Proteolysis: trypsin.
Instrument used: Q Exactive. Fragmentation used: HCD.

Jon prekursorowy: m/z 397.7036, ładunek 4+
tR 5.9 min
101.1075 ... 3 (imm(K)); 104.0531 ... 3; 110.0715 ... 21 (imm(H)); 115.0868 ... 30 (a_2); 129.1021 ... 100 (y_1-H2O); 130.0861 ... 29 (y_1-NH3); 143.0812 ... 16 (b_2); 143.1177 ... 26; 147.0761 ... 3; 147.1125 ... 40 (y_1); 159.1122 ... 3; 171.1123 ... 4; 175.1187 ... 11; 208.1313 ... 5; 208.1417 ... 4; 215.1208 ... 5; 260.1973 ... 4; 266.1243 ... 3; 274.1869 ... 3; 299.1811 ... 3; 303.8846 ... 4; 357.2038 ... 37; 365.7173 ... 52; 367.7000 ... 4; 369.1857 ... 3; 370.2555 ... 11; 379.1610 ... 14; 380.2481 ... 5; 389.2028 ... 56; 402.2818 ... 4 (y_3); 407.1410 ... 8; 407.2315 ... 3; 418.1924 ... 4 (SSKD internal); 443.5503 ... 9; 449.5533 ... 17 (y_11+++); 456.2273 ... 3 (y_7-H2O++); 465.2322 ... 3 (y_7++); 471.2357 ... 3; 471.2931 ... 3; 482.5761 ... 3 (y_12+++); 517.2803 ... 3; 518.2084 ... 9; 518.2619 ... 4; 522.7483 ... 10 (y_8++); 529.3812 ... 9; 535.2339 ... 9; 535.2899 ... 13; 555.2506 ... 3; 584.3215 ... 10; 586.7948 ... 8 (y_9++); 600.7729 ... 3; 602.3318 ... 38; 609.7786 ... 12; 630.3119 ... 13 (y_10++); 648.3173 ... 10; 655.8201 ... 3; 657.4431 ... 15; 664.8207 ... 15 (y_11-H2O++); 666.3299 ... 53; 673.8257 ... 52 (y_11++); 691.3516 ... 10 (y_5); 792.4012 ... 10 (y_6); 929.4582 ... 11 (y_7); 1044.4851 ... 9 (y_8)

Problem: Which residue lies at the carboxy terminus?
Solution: Lysine, written K.

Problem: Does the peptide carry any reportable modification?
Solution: Yes. Modification list: carbamidomethylation on C10.

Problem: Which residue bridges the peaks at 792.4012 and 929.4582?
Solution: That is a gap of 137.0570, so it matches histidine (H) (residue mass 137.0589).

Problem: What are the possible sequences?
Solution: AAVSSKDHTC(cam)EVRK - almost certain

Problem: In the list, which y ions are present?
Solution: y1, y3, y5, y6, y7, y8, y9, y10, y11 and y12.

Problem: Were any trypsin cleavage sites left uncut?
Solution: The sequence shows 2: after K6 and R13.

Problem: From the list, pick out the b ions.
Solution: b2.

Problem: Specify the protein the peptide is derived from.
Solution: Cardiomyopathy-associated protein 5 (CMYA5, Q8N3K9), residues 1931 to 1944.